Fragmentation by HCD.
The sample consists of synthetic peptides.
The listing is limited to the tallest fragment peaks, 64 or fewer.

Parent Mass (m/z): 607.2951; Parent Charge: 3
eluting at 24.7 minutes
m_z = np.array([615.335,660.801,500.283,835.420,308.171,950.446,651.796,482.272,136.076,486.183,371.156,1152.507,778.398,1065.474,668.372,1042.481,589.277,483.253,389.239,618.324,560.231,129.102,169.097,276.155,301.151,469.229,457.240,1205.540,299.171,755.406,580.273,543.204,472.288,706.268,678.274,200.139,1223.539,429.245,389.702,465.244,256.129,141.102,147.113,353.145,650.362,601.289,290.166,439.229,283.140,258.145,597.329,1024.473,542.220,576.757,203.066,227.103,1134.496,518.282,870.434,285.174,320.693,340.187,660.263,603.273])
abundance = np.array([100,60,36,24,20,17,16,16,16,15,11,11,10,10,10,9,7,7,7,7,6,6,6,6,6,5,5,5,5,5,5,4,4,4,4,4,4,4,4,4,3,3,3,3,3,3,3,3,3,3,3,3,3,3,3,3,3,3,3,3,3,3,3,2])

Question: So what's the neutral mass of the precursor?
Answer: 1818.863 Da, from (m/z − 1.00728) × 3.

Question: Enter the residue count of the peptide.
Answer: Residue count: 17.

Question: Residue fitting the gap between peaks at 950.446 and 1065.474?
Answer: The gap is 115.028, which matches aspartate (D), residue mass 115.027.

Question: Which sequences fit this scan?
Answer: AKNSVPASDDGYPEIEK
Posterior probability: 99%

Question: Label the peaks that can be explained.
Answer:
y1 147.113
y2 276.155
y3 389.239
y4 518.282
y5 615.335
y5 2+ 308.171
y6 778.398
y6 2+ 389.702
y7 835.420
y8 950.446
y9 1065.474
y10 1152.507
y10 2+ 576.757
y11 1223.539
y12 2+ 660.801
b2 200.139
b5 500.283
b6 597.329
b6 2+ 299.171
b7 668.372
b8 755.406
b9 870.434
b11 1042.481
b12 1205.540
b12 2+ 603.273
b13 2+ 651.796
y1-H2O 129.102
y2-H2O 258.145
y10-H2O 1134.496
b5-H2O 482.272
b5-NH3 483.253
b6-H2O 2+ 290.166
b7-H2O 650.362
b11-H2O 1024.473
a5 472.288
parent-H2O 3+ 601.289
internal PA-CO 141.102
internal PA 169.097
internal SD 203.066
internal PE 227.103
internal PAS 256.129
internal NSV-H2O 283.140
internal NSV 301.151
internal PEI 340.187
internal PASD 371.156
internal KNSV 429.245
internal PEIE 469.229
internal PASDD 486.183
internal PASDDG 543.204
immonium Y 136.076

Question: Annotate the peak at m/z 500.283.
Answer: The identity of the m/z 500.283 peak is b5: the first 5 residues (AKNSV), charge 1+.

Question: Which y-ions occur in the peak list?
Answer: y1, y2, y3, y4, y5, y6, y7, y8, y9, y10, y11 and y12.